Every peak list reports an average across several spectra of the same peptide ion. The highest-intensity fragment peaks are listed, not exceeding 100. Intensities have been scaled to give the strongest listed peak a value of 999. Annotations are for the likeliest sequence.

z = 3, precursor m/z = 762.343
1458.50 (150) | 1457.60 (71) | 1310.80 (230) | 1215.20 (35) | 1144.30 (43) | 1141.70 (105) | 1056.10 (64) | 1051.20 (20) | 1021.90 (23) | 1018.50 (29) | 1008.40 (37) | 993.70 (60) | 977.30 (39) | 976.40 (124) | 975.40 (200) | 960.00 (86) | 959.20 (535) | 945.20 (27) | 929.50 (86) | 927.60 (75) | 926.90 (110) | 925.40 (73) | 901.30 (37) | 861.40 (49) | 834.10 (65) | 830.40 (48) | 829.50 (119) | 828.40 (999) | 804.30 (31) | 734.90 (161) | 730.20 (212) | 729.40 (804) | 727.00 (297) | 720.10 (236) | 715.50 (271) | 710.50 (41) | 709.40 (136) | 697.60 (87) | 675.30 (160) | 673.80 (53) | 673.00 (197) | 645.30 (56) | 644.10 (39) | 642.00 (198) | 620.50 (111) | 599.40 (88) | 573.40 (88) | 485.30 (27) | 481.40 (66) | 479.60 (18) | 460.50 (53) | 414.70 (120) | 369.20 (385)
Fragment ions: 369.20 y3 | 828.40 y7 | 414.70 y7^2 | 975.40 y8 | 573.40 y10^2 | 929.50 y15^2 | 1021.90 y17^2 | 599.40 b10^2 | 1310.80 b11 | 1457.60 b12 | 729.40 b12^2 | 901.30 b15^2 | 959.20 b16^2 | 1056.10 b18^2 | 829.50 y7 13C | 976.40 y8 13C
First choice: IEGQHWEIM(ox)GIM(ox)PC(cam)SDPPR
P(correct): 0.99
PTMs: oxidation on M9, oxidation on M12 and carbamidomethylation on C14
Theoretical neutral mass: 2284.0075 Da
Share of listed intensity explained: 53%
Backbone bonds with an ion: 9 of 18
Taxon: Schizosaccharomyces pombe

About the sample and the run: Sample from Schizosaccharomyces pombe. Ions fragmented via CID. Fragment tolerance: 0.5 m/z.